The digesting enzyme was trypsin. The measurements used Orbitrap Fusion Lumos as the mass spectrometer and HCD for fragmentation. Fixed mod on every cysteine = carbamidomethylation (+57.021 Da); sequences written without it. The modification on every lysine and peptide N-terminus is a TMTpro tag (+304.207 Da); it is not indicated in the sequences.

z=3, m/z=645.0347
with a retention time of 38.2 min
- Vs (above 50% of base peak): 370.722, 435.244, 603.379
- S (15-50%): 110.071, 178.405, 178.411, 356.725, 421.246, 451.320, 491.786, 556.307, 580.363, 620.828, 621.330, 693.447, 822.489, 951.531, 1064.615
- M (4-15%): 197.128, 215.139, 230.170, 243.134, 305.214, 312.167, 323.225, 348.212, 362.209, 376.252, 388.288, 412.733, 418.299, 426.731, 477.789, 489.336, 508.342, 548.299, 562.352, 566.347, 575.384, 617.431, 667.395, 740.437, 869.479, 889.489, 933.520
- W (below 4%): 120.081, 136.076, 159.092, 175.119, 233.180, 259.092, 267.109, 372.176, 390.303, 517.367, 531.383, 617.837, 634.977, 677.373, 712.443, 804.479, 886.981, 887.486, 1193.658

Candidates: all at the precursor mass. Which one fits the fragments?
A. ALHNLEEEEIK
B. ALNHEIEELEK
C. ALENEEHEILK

Selected: B, ALNHEIEELEK.

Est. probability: 0.99
Assignments:
110.071,immonium H
215.139,EI-28 internal
243.134,EI internal
259.092,EE internal
267.109,HE internal
305.214,tag ion
362.209,b4-17^2
370.722,b4^2
372.176,EIE internal
376.252,b1
426.731,b5-17^2
435.244,b5^2
451.320,y1
489.336,b2
491.786,b6^2
556.307,b7^2
562.352,y2-18
575.384,a3
580.363,y2
603.379,b3
620.828,b8^2
621.330,b8^2 M+1
677.373,b9^2
693.447,y3
712.443,a4
740.437,b4
804.479,y4-18
822.489,y4
869.479,b5
933.520,y5-18
951.531,y5
1064.615,y6
1193.658,y7